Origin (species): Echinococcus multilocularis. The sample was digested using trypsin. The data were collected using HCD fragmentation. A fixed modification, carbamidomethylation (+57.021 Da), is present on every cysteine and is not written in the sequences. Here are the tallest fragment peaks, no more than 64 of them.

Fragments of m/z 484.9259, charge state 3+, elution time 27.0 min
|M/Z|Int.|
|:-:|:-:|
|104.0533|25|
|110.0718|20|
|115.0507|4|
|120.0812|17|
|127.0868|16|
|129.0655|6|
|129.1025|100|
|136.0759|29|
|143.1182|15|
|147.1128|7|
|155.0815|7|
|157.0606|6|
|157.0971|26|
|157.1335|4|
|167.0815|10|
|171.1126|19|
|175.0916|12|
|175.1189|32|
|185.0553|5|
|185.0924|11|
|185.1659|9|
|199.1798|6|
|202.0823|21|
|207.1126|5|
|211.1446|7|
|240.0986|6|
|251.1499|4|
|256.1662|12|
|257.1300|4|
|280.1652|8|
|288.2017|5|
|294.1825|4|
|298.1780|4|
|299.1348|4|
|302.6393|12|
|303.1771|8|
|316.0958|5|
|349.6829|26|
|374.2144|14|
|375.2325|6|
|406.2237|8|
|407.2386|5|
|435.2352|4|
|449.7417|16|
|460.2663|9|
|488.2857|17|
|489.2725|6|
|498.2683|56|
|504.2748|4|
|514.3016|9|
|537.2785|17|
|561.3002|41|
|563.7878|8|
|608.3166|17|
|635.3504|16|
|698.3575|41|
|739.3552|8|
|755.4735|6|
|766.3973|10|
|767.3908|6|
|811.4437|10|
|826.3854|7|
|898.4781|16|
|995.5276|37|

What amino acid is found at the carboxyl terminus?
Arginine (R)

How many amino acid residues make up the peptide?
Residues: 14.

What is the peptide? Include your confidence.
GVVAMPSLHGEVTR - very high

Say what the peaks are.
175.1189 y1; 375.2325 y3; 504.2748 y4; 561.3002 y5; 698.3575 y6; 349.6829 y6²⁺; 811.4437 y7; 406.2237 y7²⁺; 898.4781 y8; 449.7417 y8²⁺; 995.5276 y9; 498.2683 y9²⁺; 563.7878 y10²⁺; 157.0971 b2; 256.1662 b3; 129.1025 a2; 143.1182 int. VA-CO; 167.0815 int. PS-H2O; 171.1126 int. VA; 185.0924 int. PS; 251.1499 int. LH; 280.1652 int. PSL-H2O; 298.1780 int. PSL; 435.2352 int. PSLH; 104.0533 M immonium; 110.0718 H immonium
Further peaks fit a co-eluting peptide: AGAGSATLSMAYAGAR, charge 3, m/z 485.57; its peaks: 129.0655 b2; 303.1771 y3; 374.2144 y4; 537.2785 y5; 608.3166 y6; 739.3552 y7; 826.3854 y8